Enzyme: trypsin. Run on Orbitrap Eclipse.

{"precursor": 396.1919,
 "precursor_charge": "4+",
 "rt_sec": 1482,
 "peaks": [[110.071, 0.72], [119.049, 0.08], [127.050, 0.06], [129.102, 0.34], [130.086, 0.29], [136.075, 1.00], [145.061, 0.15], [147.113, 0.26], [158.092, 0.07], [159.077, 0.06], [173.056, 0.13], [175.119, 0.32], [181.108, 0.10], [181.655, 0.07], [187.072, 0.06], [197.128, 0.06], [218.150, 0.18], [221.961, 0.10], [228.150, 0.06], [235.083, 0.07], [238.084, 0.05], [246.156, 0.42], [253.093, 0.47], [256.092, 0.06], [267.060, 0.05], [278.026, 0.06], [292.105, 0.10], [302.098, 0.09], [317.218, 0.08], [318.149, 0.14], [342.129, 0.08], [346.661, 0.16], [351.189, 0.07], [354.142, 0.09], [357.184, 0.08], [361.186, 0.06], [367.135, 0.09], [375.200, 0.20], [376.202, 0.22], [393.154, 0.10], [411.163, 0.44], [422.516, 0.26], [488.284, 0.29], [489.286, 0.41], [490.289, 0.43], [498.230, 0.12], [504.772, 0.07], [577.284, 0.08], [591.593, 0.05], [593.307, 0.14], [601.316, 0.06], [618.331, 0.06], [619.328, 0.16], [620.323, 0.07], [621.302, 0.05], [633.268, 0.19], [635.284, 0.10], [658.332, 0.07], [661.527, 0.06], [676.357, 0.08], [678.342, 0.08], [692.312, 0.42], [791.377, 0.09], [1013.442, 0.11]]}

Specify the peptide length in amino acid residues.
14 residues in total.

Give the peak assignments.
m/z 110.071: imm(H)
m/z 127.050: b2 2+
m/z 129.102: y1-H2O
m/z 130.086: y1-NH3
m/z 136.075: imm(Y)
m/z 147.113: y1
m/z 159.077: internal-TG
m/z 218.150: y2
m/z 235.083: b2-H2O
m/z 253.093: b2
m/z 317.218: y3
m/z 342.129: internal-PED
m/z 351.189: internal-GHR
m/z 354.142: b3
m/z 393.154: b4-H2O
m/z 411.163: b4
m/z 422.516: b11 3+
m/z 498.230: internal-RPED
m/z 504.772: y9 2+
m/z 577.284: y10-H2O 2+
m/z 633.268: b11 2+
m/z 658.332: y6
m/z 791.377: p 2+

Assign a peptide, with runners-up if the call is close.
HDTGYGHRPEDVAK
Confidence: confident, 99%

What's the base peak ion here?
m/z 136.075 = imm(Y); the immonium ion of tyrosine.

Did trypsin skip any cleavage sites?
None were missed.

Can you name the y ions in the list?
y1, y2, y3, y6 and y9.